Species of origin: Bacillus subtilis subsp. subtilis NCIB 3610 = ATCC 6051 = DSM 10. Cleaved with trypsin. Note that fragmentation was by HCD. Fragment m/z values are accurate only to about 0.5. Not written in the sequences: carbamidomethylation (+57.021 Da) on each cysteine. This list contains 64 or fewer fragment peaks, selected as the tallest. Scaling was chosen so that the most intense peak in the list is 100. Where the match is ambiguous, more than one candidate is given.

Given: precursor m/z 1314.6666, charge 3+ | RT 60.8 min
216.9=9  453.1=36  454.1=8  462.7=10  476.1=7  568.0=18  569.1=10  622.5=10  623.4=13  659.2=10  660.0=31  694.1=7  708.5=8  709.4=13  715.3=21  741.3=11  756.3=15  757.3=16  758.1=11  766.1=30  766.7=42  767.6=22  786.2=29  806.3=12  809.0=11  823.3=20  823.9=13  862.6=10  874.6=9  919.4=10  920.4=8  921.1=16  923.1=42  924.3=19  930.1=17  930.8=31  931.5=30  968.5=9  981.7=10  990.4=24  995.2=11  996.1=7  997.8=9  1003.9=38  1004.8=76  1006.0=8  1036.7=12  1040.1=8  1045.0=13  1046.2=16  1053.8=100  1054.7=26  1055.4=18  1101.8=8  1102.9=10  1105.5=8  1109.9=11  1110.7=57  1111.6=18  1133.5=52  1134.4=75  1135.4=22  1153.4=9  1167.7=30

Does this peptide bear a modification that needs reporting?
The answer is no.

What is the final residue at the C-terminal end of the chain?
Arginine, R.

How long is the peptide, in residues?
Length: 34 residues.

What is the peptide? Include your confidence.
LMNAGIRPHNNVVDITNFVLLEYGQPLHAFDYDR, confident

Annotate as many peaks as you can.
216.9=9 [unknown]  453.1=36 [y3]  454.1=8 [y3 M+1]  462.7=10 [unknown]  476.1=7 [unknown]  568.0=18 [y4]  569.1=10 [unknown]  622.5=10 [unknown]  623.4=13 [unknown]  659.2=10 [unknown]  660.0=31 [unknown]  694.1=7 [unknown]  708.5=8 [unknown]  709.4=13 [unknown]  715.3=21 [y5]  741.3=11 [y12++]  756.3=15 [b7]  757.3=16 [unknown]  758.1=11 [unknown]  766.1=30 [unknown]  766.7=42 [y19+++ or b14++]  767.6=22 [unknown]  786.2=29 [y6]  806.3=12 [unknown]  809.0=11 [unknown]  823.3=20 [unknown]  823.9=13 [unknown]  862.6=10 [unknown]  874.6=9 [unknown]  919.4=10 [unknown]  920.4=8 [unknown]  921.1=16 [unknown]  923.1=42 [unknown]  924.3=19 [unknown]  930.1=17 [unknown]  930.8=31 [b17++]  931.5=30 [unknown]  968.5=9 [y16++]  981.7=10 [unknown]  990.4=24 [b9]  995.2=11 [unknown]  996.1=7 [unknown]  997.8=9 [unknown]  1003.9=38 [b18++]  1004.8=76 [unknown]  1006.0=8 [unknown]  1036.7=12 [unknown]  1040.1=8 [unknown]  1045.0=13 [unknown]  1046.2=16 [unknown]  1053.8=100 [b19++]  1054.7=26 [unknown]  1055.4=18 [unknown]  1101.8=8 [unknown]  1102.9=10 [unknown]  1105.5=8 [unknown]  1109.9=11 [b20++]  1110.7=57 [unknown]  1111.6=18 [unknown]  1133.5=52 [y9]  1134.4=75 [unknown]  1135.4=22 [unknown]  1153.4=9 [unknown]  1167.7=30 [unknown]

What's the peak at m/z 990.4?
The signal at m/z 990.4 corresponds to b9, namely the first 9 residues (LMNAGIRPH), charge 1+.

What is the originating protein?
Phenylalanine--tRNA ligase beta subunit (pheT, P17922), residues 246 to 279.